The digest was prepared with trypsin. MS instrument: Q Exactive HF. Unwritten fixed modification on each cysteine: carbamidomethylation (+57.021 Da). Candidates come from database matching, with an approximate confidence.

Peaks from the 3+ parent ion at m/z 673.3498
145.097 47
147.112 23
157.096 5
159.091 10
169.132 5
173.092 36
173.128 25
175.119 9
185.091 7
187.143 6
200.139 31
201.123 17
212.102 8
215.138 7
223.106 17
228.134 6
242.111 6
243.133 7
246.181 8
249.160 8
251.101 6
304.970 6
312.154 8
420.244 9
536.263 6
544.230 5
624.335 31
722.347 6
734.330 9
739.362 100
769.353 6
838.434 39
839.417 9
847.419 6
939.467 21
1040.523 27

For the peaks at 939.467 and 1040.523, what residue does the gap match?
The step is 101.056; threonine (T) has residue mass 101.048 and matches it.

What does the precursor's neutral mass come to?
M = (m/z − 1.00728) × 3 = 2017.028 Da.

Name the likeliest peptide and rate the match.
TASYIESLITTVN[+0.9840]GFSSVK
Confidence in the match: 99%

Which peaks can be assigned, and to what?
- 145.097: a2+
- 147.112: y1+
- 173.092: b2+
- 173.128: int(SL-CO)
- 187.143: int(IT-CO)
- 201.123: int(SL)
- 215.138: int(IT)
- 223.106: int(SY-CO)
- 242.111: b3-H2O+
- 243.133: int(IE)
- 246.181: y2+
- 251.101: int(SY)
- 420.244: y4+
- 536.263: b5+
- 624.335: y6+
- 734.330: b7-H2O+
- 739.362: y7+
- 838.434: y8+
- 847.419: b8-H2O+
- 939.467: y9+
- 1040.523: y10+

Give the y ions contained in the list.
y1, y2, y4, y6, y7, y8, y9 and y10.

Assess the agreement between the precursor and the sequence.
Calculated m/z: 673.3491; error: +1.0 ppm.